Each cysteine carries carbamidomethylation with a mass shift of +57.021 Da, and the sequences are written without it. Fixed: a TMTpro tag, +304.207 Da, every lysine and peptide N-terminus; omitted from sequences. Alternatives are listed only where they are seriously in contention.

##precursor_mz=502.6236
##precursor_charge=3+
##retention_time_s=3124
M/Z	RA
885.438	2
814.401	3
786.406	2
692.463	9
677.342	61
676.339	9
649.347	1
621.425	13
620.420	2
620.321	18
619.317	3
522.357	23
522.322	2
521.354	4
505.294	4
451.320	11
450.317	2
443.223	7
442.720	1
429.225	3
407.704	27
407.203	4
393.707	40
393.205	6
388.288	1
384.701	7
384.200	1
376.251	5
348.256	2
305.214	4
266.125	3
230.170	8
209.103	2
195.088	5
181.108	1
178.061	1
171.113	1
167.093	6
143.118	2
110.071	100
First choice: AEDGHAVAK (0.99)
Mods: only the fixed ones; Calculated mass: 1504.8495 Da; Explained intensity: 77%; From protein: Lamin-B2 (LMNB2, Q03252); Location: 187-195; Precursor neutral mass: 1504.849 Da; Order not fixed by the main ion series: none
Marked peaks: y1 451.320; y2 522.357; y3 621.425; y4 692.463; b1 376.251; b2 505.294; b3 620.321; b4 677.342; b5 814.401; b5^2 407.704; b6 885.438; b6^2 443.223; a1 348.256; a4 649.347; a5 786.406; internal AV-28 143.118; internal GH-28 167.093; internal AV 171.113; internal HA-28 181.108; internal GH 195.088; internal HA 209.103; internal GHA 266.125; H immonium 110.071; intact tag 305.214

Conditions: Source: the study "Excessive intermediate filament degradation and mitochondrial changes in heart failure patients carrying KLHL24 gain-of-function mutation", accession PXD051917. This sample is of Homo sapiens origin. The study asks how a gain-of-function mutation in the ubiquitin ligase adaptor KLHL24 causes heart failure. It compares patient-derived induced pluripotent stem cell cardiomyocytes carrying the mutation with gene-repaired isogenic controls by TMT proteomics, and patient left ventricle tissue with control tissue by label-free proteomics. Proteolysis: trypsin. MS2 spectra: HCD, acquired on Orbitrap Exploris 480.